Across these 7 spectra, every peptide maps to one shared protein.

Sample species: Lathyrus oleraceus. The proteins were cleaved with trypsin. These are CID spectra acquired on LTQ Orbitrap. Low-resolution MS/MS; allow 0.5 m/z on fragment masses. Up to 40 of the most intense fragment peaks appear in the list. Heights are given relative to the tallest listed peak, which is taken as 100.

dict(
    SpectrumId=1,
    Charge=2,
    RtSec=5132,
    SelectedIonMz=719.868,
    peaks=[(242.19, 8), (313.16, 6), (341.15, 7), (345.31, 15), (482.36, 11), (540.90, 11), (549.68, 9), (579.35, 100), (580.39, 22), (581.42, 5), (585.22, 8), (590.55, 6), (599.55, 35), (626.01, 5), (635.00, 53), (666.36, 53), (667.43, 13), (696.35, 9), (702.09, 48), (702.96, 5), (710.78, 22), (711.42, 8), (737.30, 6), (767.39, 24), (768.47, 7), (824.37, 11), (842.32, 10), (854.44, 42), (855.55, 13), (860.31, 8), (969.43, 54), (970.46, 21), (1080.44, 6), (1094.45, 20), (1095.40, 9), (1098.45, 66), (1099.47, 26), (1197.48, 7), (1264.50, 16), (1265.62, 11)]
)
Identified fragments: 579.35 (y5), 1098.45 (y10), 969.43 (y9), 666.36 (y6), 635.00 (y12++), 854.44 (y8), 599.55 (y11++), 1099.47 (y10 isotope), 767.39 (y7), 580.39 (y5 isotope), 710.78 (prec-H2O++), 970.46 (y9 isotope), 1094.45 (b11), 1264.50 (b13), 345.31 (y3), 855.55 (y8 isotope), 667.43 (y6 isotope), 1265.62 (b13 isotope), 540.90 (y10-H2O++), 482.36 (y4), 842.32 (b9-H2O), 549.68 (y10++), 1095.40 (b11 isotope), 585.22 (b6), 860.31 (b9), 242.19 (b3), 1197.48 (y11), 341.15 (b4), 768.47 (y7 isotope), 1080.44 (y10-H2O), 313.16 (a4), 626.01 (y12-H2O++)
Assignment: GIAVEDSTSPHGLR (prob. 99%)

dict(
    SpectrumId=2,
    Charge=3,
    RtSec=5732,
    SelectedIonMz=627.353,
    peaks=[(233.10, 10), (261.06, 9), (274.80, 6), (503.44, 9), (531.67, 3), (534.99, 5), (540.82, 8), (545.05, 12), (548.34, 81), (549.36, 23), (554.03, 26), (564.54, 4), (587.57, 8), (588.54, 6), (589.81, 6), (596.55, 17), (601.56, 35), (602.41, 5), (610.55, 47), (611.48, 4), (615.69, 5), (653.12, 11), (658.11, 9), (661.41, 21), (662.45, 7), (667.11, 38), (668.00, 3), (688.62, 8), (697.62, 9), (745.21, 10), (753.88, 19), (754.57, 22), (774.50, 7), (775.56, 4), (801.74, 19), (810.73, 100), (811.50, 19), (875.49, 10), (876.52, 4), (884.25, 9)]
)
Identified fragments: 810.73 (y13++), 548.34 (y4), 610.55 (b10++), 667.11 (b11++), 601.56 (b10-H2O++), 554.03 (b9++), 549.36 (y4 isotope), 661.41 (y5), 753.88 (y12++), 545.05 (b9-H2O++), 875.49 (y7), 233.10 (a2), 658.11 (b11-H2O++), 503.44 (b8++), 261.06 (b2), 884.25 (y14++), 697.62 (y11++), 540.82 (y13+++), 774.50 (y6), 662.45 (y5 isotope), 589.81 (y14+++), 274.80 (y4++), 564.54 (y9++), 775.56 (y6 isotope), 876.52 (y7 isotope)
Assignment: LFLLEHHDTIIPYLR (prob. 99%)

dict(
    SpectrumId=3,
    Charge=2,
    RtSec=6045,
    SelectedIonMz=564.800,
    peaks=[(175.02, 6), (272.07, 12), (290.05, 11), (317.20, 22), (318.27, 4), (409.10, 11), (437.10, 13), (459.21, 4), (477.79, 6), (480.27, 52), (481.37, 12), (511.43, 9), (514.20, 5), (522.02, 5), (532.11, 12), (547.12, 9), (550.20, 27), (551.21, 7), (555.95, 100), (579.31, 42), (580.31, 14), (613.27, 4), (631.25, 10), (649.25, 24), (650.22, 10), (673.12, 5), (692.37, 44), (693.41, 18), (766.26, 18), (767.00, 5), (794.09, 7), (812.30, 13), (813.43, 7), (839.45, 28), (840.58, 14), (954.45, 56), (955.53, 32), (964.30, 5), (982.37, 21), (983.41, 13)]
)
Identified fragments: 555.95 (prec-H2O++), 954.45 (y8), 480.27 (y4), 692.37 (y6), 579.31 (y5), 955.53 (y8 isotope), 839.45 (y7), 550.20 (b5), 649.25 (b6), 317.20 (y3), 982.37 (b9), 693.41 (y6 isotope), 840.58 (y7 isotope), 580.31 (y5 isotope), 812.30 (b7), 983.41 (b9 isotope), 437.10 (b4), 272.07 (b3-H2O), 481.37 (y4 isotope), 532.11 (b5-H2O), 290.05 (b3), 409.10 (a4), 650.22 (b6 isotope), 631.25 (b6-H2O), 813.43 (b7 isotope), 551.21 (b5 isotope), 175.02 (b2), 477.79 (y8++), 964.30 (b9-H2O)
Assignment: SSDFLVYGLK (prob. 99%)

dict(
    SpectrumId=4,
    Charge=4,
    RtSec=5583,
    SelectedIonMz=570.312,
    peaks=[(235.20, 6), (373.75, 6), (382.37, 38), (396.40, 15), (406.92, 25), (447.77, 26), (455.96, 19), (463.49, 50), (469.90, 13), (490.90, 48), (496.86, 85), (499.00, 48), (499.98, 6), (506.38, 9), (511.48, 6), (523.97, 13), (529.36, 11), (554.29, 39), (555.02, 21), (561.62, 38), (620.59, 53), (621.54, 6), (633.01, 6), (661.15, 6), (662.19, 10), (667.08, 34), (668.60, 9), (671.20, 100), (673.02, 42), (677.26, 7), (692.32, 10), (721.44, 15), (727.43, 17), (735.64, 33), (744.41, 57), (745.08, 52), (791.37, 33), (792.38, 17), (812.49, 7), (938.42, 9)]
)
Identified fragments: 671.20 (y12++), 496.86 (y13+++), 744.41 (y13++), 620.59 (y11++), 463.49 (y8++), 499.00 (y9++), 673.02 (y17+++), 791.37 (b6), 447.77 (y12+++), 406.92 (y7++), 792.38 (b6 isotope), 727.43 (y18+++), 396.40 (b6++), 469.90 (b7++), 529.36 (y4), 692.32 (b5), 668.60 (b11-H2O++), 938.42 (b7), 506.38 (b4), 812.49 (y7), 677.26 (b11++), 633.01 (b10-H2O++), 235.20 (a2)
Assignment: VYKDWVFTDQALPADLIKR (prob. 99%)

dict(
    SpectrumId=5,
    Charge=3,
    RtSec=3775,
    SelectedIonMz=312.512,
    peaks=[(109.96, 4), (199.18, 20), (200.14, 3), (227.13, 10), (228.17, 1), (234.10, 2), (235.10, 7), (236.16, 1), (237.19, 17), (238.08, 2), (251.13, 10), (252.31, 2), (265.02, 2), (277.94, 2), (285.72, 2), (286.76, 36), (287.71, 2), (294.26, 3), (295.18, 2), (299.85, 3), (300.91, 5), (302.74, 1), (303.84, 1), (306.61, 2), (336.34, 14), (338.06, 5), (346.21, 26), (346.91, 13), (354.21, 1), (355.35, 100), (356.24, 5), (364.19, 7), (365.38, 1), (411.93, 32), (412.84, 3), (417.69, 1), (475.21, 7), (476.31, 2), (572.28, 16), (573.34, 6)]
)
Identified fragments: 355.35 (y5++), 286.76 (y4++), 411.93 (y6++), 346.21 (b3-H2O), 199.18 (a2), 237.19 (y5+++), 572.28 (y4), 336.34 (a3), 227.13 (b2), 475.21 (y3), 364.19 (b3), 573.34 (y4 isotope), 338.06 (y2), 109.96 (Imm-H), 299.85 (b5++), 476.31 (y3 isotope), 365.38 (b3 isotope)
Assignment: LLHPHYR (prob. 99%)

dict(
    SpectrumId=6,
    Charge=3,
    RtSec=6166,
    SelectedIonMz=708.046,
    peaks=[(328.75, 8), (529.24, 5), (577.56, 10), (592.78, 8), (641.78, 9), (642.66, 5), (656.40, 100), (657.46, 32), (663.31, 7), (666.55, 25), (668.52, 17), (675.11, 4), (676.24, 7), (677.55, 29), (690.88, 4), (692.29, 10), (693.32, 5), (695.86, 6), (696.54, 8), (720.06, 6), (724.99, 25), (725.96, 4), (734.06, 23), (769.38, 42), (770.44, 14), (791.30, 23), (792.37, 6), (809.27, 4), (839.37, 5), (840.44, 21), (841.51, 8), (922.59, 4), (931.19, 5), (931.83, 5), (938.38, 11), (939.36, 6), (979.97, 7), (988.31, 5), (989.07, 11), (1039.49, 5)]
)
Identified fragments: 656.40 (y6), 769.38 (y7), 657.46 (y6 isotope), 677.55 (b11++), 666.55 (y12++), 724.99 (b12-H2O++), 791.30 (b6), 734.06 (b12++), 840.44 (y8), 668.52 (b11-H2O++), 770.44 (y7 isotope), 938.38 (b7), 692.29 (b5), 577.56 (b9++), 641.78 (b10++), 841.51 (y8 isotope), 328.75 (y6++), 592.78 (y11++), 792.37 (b6 isotope), 939.36 (b7 isotope), 931.83 (b16++), 693.32 (b5 isotope), 1039.49 (b8)
Assignment: VYKDWVFTDQALPADLIK (prob. 99%)

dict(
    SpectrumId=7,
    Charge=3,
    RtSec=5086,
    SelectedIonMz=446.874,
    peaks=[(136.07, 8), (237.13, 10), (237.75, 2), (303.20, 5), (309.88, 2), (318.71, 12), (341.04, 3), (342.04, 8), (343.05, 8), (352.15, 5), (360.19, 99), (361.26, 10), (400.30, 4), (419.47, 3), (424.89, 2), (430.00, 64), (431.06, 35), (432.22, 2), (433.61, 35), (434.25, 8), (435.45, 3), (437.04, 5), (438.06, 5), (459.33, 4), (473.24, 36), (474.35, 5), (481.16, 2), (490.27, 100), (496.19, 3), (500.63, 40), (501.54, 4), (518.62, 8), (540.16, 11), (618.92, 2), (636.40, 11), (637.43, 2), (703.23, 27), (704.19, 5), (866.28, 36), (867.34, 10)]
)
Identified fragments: 490.27 (b8++), 360.19 (y3), 866.28 (b7), 473.24 (y4), 433.61 (b7++), 703.23 (b6), 318.71 (y5++), 540.16 (b5), 636.40 (y5), 361.26 (y3 isotope), 867.34 (b7 isotope), 237.13 (y4++), 518.62 (b9++), 136.07 (Imm-Y), 303.20 (y2), 704.19 (b6 isotope), 352.15 (b6++), 474.35 (y4 isotope), 400.30 (y6++), 637.43 (y5 isotope), 481.16 (b8-H2O++)
Assignment: HASDEYYLGQR (prob. 99%)

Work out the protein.
Lipoxygenase (KIW84_045830, A0A9D4XK01, Pisum sativum).

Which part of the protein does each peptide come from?
SSDFLVYGLK (304-313), LFLLEHHDTIIPYLR (460-474), LLHPHYR (582-588), VYKDWVFTDQALPADLIK (625-642), VYKDWVFTDQALPADLIKR (625-643), GIAVEDSTSPHGLR (644-657), HASDEYYLGQR (812-822).

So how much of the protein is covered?
76 of 894 residues, which is 9%.